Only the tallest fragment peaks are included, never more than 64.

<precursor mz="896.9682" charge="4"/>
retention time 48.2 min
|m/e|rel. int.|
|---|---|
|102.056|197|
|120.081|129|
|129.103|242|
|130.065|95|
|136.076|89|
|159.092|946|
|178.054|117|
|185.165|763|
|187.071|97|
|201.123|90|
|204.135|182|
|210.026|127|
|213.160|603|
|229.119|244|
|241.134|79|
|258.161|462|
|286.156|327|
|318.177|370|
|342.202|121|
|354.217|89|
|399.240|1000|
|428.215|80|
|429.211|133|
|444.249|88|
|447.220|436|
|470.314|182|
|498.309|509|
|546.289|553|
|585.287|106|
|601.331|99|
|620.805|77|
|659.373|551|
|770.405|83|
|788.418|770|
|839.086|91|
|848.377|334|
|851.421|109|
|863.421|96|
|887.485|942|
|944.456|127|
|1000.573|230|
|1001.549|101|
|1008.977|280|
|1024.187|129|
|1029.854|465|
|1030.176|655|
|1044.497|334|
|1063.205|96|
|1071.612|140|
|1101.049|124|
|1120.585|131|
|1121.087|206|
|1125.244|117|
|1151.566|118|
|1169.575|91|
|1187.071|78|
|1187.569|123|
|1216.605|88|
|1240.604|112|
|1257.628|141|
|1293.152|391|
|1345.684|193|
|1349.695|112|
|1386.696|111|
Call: LVWVPSDKSGFEPASLKEEVGEEAIVELVENGK - 0.90
Modified residues: none | Molecular formula: C161H254N38O54 | Calculated mass: 3583.8298 Da | Error: +3.9 ppm | Stretches of unproven order: L1-V2, P5-E12, P13-E23, G32-K33
Fragment assignments:
- immonium E, 102.056
- immonium F, 120.081
- y1-H2O, 129.103
- immonium W, 159.092
- a2, 185.165
- internal-GE, 187.071
- internal-SL, 201.123
- y2, 204.135
- b2, 213.160
- internal-EV, 229.119
- internal-VW-CO, 258.161
- internal-VW, 286.156
- y3, 318.177
- internal-IVE, 342.202
- b3, 399.240
- internal-PSDK, 428.215
- y4-H2O, 429.211
- y8++, 444.249
- y4, 447.220
- a4, 470.314
- b4, 498.309
- y5, 546.289
- y6, 659.373
- y7-H2O, 770.405
- y7, 788.418
- y8, 887.485
- y9, 1000.573
- y29+++, 1029.854
- y10, 1071.612
- y21++, 1120.585
- y21++ isotope, 1121.087
- b23++, 1257.628
- b24++, 1293.152
- b12, 1345.684
- b25++, 1349.695

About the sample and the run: The material is from Homo sapiens. The sample: strain: HUVEC; material: endothelial cell lysate immunoprecipitate; treatment: untreated; time: 0 min; method: nanoLC-MS/MS Q Exactive, label-free DDA. Proteins were cut into peptides with trypsin. For these spectra the fragmentation method was HCD.